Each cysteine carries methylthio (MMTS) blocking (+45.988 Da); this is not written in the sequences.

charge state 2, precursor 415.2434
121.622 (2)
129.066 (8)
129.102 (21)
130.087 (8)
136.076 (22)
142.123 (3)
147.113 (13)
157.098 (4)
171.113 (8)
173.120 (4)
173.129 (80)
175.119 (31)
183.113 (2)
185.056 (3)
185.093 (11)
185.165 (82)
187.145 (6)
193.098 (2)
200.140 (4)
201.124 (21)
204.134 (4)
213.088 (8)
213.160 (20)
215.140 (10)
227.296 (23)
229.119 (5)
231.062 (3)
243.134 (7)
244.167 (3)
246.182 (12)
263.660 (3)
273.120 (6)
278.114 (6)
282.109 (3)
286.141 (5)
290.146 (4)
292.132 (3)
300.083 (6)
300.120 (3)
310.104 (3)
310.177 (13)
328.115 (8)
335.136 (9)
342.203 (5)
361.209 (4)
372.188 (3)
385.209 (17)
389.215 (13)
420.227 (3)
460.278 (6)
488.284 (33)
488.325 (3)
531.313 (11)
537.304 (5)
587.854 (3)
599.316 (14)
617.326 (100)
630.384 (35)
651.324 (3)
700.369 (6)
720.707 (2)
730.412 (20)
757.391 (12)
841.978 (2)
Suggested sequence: VIEVVDR (firm)
Modifications: none; Chemical formula: C36H64N10O12; Mass error: +2.1 ppm; Stretches of unproven order: none
Fragment matches: y1 (175.119), y2 (290.146), y3 (389.215), y4 (488.284), y5 (617.326), y6 (730.412), b2 (213.160), b3 (342.203), y2-NH3 (273.120), y3-NH3 (372.188), y5-H2O (599.316), a2 (185.165), int(EV-CO) (201.124), int(IE-CO) (215.140), int(EV) (229.119), int(IE) (243.134)

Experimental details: Sample from Arabidopsis thaliana. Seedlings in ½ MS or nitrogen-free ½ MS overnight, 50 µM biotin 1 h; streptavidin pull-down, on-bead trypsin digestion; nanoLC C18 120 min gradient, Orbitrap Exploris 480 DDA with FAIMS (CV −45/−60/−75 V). The sample: strain: Col-0; material: seedlings, 7-day-old; extract: streptavidin pull-down of biotinylated proteins, on-bead trypsin digest. Proteins were digested with trypsin. Fragmentation was carried out by HCD, with Orbitrap Exploris 480 as the instrument.